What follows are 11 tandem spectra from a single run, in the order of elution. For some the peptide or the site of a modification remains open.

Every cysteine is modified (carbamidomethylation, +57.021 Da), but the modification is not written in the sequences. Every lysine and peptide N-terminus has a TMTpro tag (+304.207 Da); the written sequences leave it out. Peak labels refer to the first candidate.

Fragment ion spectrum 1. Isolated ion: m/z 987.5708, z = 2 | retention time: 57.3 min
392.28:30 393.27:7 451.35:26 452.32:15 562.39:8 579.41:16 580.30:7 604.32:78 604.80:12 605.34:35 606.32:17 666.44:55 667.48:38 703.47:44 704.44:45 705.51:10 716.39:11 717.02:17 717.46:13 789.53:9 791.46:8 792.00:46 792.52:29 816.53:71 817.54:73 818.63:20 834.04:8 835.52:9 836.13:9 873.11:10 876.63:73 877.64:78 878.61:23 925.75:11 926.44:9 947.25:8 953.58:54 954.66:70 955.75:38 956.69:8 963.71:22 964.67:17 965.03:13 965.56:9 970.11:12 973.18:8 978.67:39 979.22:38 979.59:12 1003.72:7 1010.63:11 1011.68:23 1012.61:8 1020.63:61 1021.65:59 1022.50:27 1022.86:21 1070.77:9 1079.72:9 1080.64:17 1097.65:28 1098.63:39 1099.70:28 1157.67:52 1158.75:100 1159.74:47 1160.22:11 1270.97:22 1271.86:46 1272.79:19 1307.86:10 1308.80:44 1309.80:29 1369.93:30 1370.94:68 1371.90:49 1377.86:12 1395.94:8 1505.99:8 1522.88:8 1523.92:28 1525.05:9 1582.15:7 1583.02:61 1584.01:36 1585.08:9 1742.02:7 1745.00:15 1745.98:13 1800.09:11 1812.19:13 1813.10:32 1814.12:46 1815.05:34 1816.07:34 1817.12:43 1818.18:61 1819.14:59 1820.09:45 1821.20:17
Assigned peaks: 392.28 (b1); 393.27 (b1 M+1); 451.35 (y1); 562.39 (y2-NH3); 579.41 (y2); 580.30 (y2 M+1); 604.32 (b3); 666.44 (y3); 703.47 (b4); 791.46 (y12++); 816.53 (b5); 876.63 (y5); 953.58 (b6); 963.71 (y6); 964.67 (y6 M+1); 1003.72 (y7-NH3); 1010.63 (b7); 1020.63 (y7); 1097.65 (b8); 1157.67 (y8); 1307.86 (b10); 1369.93 (y10); 1505.99 (b12-NH3); 1522.88 (b12)
Top candidate: SPDVIHGSPISQK with an M+1 precursor
Match confidence: 0.99
Cleavages seen: 10 of 12

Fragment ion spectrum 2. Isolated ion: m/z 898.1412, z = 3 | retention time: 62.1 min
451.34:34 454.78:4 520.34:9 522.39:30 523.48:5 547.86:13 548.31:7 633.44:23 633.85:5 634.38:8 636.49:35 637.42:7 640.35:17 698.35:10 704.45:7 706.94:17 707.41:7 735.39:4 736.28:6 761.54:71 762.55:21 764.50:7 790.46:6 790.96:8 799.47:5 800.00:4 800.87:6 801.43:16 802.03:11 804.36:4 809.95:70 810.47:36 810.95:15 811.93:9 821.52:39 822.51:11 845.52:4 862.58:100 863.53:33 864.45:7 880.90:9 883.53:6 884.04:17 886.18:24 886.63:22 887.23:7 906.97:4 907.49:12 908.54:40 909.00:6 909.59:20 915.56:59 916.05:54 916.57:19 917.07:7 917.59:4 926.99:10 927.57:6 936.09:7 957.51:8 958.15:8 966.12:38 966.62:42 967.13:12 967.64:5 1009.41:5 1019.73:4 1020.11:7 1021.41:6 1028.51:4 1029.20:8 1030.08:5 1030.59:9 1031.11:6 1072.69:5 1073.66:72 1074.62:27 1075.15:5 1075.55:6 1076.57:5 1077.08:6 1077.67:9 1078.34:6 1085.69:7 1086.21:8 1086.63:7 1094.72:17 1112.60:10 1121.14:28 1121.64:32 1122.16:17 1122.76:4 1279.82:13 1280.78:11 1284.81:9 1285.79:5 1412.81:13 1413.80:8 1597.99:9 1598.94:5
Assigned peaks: 451.34 (y1); 454.78 (y6++); 520.34 (b2); 522.39 (y2); 523.48 (y2 M+1); 547.86 (y7++); 633.44 (b3); 633.85 (b9-H2O++); 636.49 (y3); 637.42 (y3 M+1); 640.35 (y9++); 704.45 (y10++); 706.94 (b10++); 735.39 (b11++); 761.54 (y11++ or b4); 764.50 (y4); 790.46 (b12-H2O++); 799.47 (b12++); 809.95 (y12++); 821.52 (y5); 822.51 (y5 M+1); 845.52 (b5-NH3); 862.58 (b5); 863.53 (b5 M+1); 883.53 (b13-H2O++); 908.54 (y6); 915.56 (y14++); 926.99 (b14-H2O++); 936.09 (b14++); 966.12 (y15++); 1028.51 (b16++); 1073.66 (b7); 1074.62 (b7 M+1); 1077.67 (y17-H2O++ or y7-NH3); 1085.69 (b17++); 1094.72 (y7); 1121.14 (b18++); 1279.82 (y9); 1280.78 (y9 M+1); 1284.81 (b9); 1285.79 (b9 M+1); 1412.81 (b10); 1413.80 (b10 M+1); 1597.99 (b12); 1598.94 (b12 M+1)
Top candidate: SQIQTPNPNQGQWSGQNAK with an M+1 precursor
Match confidence: 0.90
Cleavages seen: 15 of 18

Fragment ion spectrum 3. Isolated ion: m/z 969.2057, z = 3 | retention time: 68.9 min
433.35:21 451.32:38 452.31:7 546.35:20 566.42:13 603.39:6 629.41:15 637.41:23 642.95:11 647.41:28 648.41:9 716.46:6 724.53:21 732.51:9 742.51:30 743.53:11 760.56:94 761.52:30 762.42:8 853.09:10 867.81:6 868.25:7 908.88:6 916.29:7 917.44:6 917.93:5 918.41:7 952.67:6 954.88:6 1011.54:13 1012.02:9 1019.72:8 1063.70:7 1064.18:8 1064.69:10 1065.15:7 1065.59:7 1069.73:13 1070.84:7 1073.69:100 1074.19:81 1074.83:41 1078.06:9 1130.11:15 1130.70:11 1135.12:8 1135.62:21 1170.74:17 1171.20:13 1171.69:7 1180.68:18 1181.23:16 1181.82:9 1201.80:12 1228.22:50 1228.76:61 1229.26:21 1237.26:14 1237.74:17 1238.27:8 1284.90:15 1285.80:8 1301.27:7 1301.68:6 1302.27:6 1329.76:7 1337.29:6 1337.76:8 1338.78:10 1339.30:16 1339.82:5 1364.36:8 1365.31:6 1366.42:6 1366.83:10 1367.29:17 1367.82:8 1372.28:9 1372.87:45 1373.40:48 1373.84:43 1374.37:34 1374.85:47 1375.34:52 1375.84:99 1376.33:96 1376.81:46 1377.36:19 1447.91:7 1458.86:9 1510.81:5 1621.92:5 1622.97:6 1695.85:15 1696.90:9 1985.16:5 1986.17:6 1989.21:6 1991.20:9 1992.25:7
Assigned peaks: 433.35 (b1 or y1-H2O); 451.32 (y1); 452.31 (y1 M+1); 546.35 (b2); 566.42 (y2); 629.41 (b3-H2O); 637.41 (y3); 642.95 (y6++); 647.41 (b3); 648.41 (b3 M+1); 724.53 (y7++); 732.51 (a4); 742.51 (b4-H2O); 743.53 (b4-H2O M+1); 760.56 (b4); 761.52 (b4 M+1); 853.09 (y9++); 1064.69 (y13-H2O++); 1069.73 (y4); 1070.84 (y4 M+1); 1073.69 (y13++); 1130.11 (y14++); 1135.12 (b14++); 1170.74 (b15++); 1180.68 (y15++); 1201.80 (b8); 1228.22 (b16++); 1237.26 (y16++); 1284.90 (y6); 1285.80 (y6 M+1); 1329.76 (b9); 1447.91 (y7); 1458.86 (b10); 1621.92 (b11); 1622.97 (b11 M+1)
Top candidate: QITIPSQEQEYSQKAN(deam)K
Match confidence: 0.99
Precursor error: -2.1 ppm
Cleavages seen: 12 of 16

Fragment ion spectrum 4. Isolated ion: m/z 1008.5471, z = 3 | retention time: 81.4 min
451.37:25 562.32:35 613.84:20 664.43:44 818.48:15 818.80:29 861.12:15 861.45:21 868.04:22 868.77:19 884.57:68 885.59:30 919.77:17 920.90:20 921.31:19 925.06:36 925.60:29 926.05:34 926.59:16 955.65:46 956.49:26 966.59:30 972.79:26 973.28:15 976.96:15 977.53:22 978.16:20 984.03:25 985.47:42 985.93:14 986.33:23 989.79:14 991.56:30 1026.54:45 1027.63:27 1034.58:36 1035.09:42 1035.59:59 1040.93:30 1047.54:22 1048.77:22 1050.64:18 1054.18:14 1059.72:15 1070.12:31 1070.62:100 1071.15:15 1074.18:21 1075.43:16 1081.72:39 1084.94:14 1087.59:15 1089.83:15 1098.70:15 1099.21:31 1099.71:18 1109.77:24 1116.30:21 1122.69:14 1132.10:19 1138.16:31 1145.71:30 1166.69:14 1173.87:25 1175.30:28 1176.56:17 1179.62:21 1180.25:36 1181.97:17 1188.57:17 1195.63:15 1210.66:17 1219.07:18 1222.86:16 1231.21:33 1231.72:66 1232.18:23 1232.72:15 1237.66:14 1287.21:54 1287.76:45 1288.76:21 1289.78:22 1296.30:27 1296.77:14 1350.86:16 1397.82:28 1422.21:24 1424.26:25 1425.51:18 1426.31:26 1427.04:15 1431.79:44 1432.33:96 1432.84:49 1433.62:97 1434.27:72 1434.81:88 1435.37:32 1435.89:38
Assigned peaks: 451.37 (y1); 562.32 (b2); 664.43 (y3); 861.45 (b10++); 868.04 (y10++); 884.57 (y5); 885.59 (y5 M+1); 955.65 (y6); 956.49 (y6 M+1); 1026.54 (y7); 1027.63 (y7 M+1); 1035.09 (b13++); 1047.54 (b7); 1070.62 (b14++); 1099.21 (b15++); 1176.56 (b8); 1231.72 (y17++); 1237.66 (b17++); 1287.21 (b18++); 1296.30 (y18++)
Top candidate: QEPGSN(deam)EEIKEFAAGYNVK
Match confidence: 0.55
Not ruled out: Q(deam)EPGSNEEIKEFAAGYNVK [0.05]
Same sequence; the site is what is uncertain.

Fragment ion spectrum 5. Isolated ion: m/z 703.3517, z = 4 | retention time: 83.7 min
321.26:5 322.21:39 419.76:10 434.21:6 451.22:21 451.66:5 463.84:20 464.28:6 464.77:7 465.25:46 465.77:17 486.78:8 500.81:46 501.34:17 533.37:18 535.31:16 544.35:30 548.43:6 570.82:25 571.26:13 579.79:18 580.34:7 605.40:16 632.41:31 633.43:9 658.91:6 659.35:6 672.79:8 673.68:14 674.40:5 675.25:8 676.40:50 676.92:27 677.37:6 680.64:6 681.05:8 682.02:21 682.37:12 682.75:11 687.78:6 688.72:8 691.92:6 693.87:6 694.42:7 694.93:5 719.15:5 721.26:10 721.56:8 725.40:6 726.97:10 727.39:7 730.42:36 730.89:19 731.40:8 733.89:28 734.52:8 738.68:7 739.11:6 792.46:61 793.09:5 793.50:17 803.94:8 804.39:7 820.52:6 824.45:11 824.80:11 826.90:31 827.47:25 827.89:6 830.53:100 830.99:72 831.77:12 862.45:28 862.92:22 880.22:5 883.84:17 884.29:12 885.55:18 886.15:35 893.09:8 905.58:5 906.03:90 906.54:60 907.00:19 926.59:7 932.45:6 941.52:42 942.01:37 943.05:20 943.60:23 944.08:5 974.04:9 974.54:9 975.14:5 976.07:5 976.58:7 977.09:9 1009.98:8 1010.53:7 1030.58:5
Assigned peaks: 322.21 (y2); 434.21 (b1); 465.25 (b5++); 500.81 (b6++); 533.37 (b2); 544.35 (b7++); 579.79 (b8++); 632.41 (b3); 633.43 (b3 M+1); 672.79 (b9++); 676.40 (y8++); 730.42 (b10++); 733.89 (y9++); 792.46 (b4); 803.94 (b11++); 826.90 (y10++); 830.53 (b16+++); 862.45 (y11++); 885.55 (b12++); 906.03 (y12++); 926.59 (y5); 941.52 (y13++); 1009.98 (y14++)
Top candidate: EVVCHASAWDFYN(deam)GKDFR
Match confidence: 0.95
Precursor error: -0.1 ppm
Cleavages seen: 14 of 17

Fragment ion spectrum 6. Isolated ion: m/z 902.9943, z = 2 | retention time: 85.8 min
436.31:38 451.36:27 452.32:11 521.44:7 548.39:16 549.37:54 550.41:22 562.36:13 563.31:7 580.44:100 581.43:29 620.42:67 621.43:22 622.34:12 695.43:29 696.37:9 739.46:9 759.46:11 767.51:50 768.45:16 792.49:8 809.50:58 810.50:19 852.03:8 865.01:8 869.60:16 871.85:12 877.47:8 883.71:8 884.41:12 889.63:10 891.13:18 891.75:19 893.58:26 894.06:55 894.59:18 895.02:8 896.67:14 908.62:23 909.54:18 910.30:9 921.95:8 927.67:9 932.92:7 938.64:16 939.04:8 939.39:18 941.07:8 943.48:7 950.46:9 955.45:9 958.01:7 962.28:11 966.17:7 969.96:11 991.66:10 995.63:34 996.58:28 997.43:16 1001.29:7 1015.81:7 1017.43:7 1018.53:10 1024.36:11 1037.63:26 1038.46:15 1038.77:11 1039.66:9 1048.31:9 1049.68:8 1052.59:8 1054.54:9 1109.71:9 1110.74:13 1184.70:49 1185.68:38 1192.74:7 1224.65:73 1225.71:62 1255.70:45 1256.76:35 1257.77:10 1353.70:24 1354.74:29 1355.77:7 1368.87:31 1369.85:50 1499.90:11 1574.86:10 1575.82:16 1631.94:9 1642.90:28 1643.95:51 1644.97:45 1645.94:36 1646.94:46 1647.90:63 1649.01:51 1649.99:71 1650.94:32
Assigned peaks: 451.36 (y1); 452.32 (y1 M+1); 580.44 (y2); 581.43 (b2); 809.50 (y5 or b4); 893.58 (precursor-H2O++); 896.67 (y6); 908.62 (b5); 995.63 (y7); 1224.65 (b9); 1225.71 (b9 M+1); 1353.70 (b10)
Top candidate: EFPMVSAGTEK with an M+1 precursor
Match confidence: 0.99
Cleavages seen: 5 of 10

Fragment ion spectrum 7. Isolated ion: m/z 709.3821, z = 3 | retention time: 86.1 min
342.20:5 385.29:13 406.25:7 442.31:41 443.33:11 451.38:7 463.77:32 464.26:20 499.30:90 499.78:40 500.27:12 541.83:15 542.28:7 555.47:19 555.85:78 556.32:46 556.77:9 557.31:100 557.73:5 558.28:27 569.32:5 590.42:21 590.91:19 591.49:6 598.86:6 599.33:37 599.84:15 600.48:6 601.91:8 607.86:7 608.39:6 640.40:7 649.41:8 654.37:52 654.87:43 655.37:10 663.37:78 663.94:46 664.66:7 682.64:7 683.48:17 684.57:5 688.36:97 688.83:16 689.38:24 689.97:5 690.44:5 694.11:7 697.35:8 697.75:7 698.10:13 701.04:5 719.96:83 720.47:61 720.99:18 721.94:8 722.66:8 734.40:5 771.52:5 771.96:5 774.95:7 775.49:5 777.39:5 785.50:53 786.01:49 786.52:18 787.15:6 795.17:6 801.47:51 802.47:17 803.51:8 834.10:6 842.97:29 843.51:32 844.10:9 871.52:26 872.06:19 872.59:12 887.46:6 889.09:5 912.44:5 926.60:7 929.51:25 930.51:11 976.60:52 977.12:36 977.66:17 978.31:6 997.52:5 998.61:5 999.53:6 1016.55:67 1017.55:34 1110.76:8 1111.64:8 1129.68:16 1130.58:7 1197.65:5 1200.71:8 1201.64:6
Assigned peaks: 342.20 (b3++); 385.29 (y3); 406.25 (b4++); 442.31 (y4 or b1); 463.77 (b5++); 499.30 (b6++); 555.47 (b2); 555.85 (b7++); 557.31 (y5); 590.42 (b8-H2O++); 599.33 (b8++); 663.37 (b9++); 683.48 (b3); 684.57 (b3 M+1); 688.36 (y6); 719.96 (b10++); 785.50 (b11++); 801.47 (y7); 802.47 (y7 M+1); 842.97 (b12++ or y15++); 871.52 (b13++); 926.60 (b5); 929.51 (y8); 930.51 (y8 M+1); 976.60 (b15++); 997.52 (b6); 999.53 (y9-NH3); 1016.55 (y9); 1017.55 (y9 M+1); 1110.76 (b7); 1129.68 (y10); 1130.58 (y10 M+1); 1197.65 (b8); 1200.71 (y11); 1201.64 (y11 M+1)
Top candidate: HLQQDALSQLMN(deam)GPIR
Match confidence: 0.95
Precursor error: -1.4 ppm
Cleavages seen: 12 of 15

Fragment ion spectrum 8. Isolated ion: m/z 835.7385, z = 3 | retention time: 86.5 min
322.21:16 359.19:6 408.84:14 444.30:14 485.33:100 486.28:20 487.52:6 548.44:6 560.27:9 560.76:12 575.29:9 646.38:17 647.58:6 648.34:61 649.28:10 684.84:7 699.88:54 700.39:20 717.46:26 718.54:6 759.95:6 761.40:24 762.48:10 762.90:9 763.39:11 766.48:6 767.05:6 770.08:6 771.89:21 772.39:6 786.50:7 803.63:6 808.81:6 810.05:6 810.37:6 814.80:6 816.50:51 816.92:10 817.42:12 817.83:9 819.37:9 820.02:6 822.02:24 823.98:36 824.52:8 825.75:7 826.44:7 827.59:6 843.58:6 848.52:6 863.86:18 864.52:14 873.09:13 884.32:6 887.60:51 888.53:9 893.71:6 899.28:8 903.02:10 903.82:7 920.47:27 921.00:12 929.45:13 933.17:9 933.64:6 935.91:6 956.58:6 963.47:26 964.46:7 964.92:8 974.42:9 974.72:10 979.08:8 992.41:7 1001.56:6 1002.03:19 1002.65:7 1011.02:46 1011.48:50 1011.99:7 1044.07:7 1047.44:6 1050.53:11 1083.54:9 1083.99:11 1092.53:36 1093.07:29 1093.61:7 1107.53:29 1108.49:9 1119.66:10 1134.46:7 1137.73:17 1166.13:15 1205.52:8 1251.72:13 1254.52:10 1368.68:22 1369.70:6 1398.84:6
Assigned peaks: 322.21 (y2); 485.33 (y3); 486.28 (y3 M+1); 575.29 (b3); 646.38 (b4); 648.34 (y4); 649.28 (y4 M+1); 684.84 (y11++); 699.88 (b11++); 717.46 (b5); 718.54 (b5 M+1); 761.40 (y5); 762.48 (y5 M+1); 762.90 (b13-H2O++); 766.48 (y12++); 771.89 (b13++); 810.05 (y13++); 816.50 (b6); 848.52 (y6); 873.09 (b15++); 887.60 (b7); 888.53 (b7 M+1); 920.47 (b16-H2O++); 929.45 (b16++); 956.58 (b8-H2O); 963.47 (y7); 964.46 (y7 M+1); 974.72 (b8); 1002.03 (b17-H2O++); 1011.48 (b17++); 1050.53 (y8); 1083.54 (b18-H2O++); 1092.53 (b18++); 1107.53 (y9); 1108.49 (y9 M+1); 1119.66 (b9-H2O); 1137.73 (b9); 1166.13 (b19++); 1251.72 (b10); 1254.52 (y10); 1368.68 (y11); 1369.70 (y11 M+1); 1398.84 (b11)
Top candidate: AAQAAVASYNM(ox)GSN(deam)SLYYFR
Match confidence: 0.98
Precursor error: -1.2 ppm
Cleavages seen: 17 of 19

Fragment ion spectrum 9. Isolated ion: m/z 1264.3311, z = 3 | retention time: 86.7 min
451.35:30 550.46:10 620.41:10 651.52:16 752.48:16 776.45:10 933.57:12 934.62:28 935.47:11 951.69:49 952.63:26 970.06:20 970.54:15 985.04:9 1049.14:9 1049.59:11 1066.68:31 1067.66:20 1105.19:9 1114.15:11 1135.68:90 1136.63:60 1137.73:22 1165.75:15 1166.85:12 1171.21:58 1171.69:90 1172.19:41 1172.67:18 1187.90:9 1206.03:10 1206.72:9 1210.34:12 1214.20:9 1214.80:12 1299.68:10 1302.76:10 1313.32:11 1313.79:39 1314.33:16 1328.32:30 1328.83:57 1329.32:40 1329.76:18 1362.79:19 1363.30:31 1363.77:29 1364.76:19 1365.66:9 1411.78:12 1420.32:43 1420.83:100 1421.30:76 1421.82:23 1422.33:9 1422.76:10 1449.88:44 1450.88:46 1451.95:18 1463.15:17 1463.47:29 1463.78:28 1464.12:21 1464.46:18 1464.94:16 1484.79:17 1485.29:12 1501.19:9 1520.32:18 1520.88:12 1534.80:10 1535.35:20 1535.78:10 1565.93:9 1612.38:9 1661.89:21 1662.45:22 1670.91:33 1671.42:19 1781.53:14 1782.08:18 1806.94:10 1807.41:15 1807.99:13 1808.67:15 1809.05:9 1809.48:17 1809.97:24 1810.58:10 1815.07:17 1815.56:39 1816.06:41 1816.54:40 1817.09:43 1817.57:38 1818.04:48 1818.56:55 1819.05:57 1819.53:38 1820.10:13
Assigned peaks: 451.35 (y1); 550.46 (y2); 620.41 (b2); 651.52 (y3); 752.48 (y4); 933.57 (y6-H2O); 934.62 (y6-NH3); 935.47 (y6-NH3 M+1); 951.69 (y6); 952.63 (y6 M+1); 1049.59 (b12++ or y7-NH3); 1066.68 (y7); 1067.66 (y7 M+1); 1105.19 (b13-H2O++); 1114.15 (b13++); 1165.75 (y8); 1166.85 (y8 M+1); 1171.69 (b14++); 1214.20 (y16++); 1302.76 (y9); 1313.79 (b16++); 1328.32 (y18++); 1363.30 (b17++); 1411.78 (b18-H2O++); 1420.83 (b18++); 1449.88 (y10); 1484.79 (b19++); 1520.32 (b20++); 1612.38 (b22-H2O++); 1670.91 (b23++)
Top candidate: WER(cit)PFDVEATKEEDFHVDQATTVK
Match confidence: 0.55

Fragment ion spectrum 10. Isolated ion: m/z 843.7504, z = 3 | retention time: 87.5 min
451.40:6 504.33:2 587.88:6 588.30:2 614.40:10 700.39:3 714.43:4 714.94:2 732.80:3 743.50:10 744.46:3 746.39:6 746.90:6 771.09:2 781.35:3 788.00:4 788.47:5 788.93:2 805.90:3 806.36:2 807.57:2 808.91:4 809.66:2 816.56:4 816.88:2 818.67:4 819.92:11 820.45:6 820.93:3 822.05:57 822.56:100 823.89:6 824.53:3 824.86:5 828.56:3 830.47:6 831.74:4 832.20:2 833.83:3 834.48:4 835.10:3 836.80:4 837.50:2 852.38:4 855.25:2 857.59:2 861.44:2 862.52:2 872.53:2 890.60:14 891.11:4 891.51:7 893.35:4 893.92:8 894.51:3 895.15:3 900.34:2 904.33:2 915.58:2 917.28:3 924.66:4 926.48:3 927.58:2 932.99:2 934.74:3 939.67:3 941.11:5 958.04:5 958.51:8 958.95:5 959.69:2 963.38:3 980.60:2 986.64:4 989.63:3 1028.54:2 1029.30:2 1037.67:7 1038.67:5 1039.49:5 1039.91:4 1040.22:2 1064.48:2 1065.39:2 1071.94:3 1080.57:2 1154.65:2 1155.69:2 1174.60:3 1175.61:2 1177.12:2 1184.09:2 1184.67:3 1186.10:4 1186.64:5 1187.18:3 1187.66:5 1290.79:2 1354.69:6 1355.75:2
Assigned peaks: 451.40 (y1); 614.40 (y2); 743.50 (y3); 744.46 (y3 M+1); 819.92 (b11++); 834.48 (b4-H2O); 872.53 (y4-H2O); 890.60 (y4); 1037.67 (y5); 1038.67 (y5 M+1); 1174.60 (y6); 1175.61 (y6 M+1); 1354.69 (b9); 1355.75 (b9 M+1)
Top candidate: M(ox)VWDSQASEHFFEYK with an M+1 precursor
Match confidence: 0.98
Cleavages seen: 6 of 14

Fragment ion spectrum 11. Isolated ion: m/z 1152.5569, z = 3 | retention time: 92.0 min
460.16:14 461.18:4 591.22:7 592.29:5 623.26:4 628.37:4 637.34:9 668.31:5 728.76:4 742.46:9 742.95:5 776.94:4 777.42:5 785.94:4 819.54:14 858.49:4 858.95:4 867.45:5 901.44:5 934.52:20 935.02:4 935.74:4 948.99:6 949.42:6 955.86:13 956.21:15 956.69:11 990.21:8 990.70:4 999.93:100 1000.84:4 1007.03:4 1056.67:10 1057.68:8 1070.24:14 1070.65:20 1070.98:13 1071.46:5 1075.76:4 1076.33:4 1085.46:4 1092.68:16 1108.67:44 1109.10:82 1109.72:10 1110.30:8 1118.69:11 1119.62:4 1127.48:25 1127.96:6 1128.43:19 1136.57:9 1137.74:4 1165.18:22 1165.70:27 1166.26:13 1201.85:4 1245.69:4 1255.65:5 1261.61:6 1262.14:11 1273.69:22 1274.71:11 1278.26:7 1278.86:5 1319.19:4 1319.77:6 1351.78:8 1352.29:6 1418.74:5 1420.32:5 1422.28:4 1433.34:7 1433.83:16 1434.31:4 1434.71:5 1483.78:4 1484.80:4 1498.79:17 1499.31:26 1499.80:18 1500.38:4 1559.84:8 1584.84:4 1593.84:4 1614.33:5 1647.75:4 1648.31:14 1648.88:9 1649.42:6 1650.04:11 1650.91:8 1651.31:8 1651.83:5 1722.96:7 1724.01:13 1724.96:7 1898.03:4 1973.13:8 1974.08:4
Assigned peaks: 949.42 (y8); 990.70 (b7); 1118.69 (b9); 1119.62 (b9 M+1); 1261.61 (y27++); 1418.74 (y30++); 1650.04 (y15); 1650.91 (y15 M+1)
Top candidate: ASRPGCGGASGASAAEGGGWLSGTVTSRCRGGR with an M+1 precursor
Match confidence: 0.30

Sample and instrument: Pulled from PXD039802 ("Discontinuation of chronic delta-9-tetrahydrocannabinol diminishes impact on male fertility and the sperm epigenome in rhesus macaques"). This one is from Macaca mulatta. Recorded for this sample: run type: fraction series; material: seminal fluid; mixed conditions: pre-THC, moderate THC, heavy THC and post-discontinuation samples plus pooled reference. The sample was digested using trypsin. MS/MS acquired on Orbitrap Fusion. Fragment masses are of low resolution, good to about 0.5 m/z.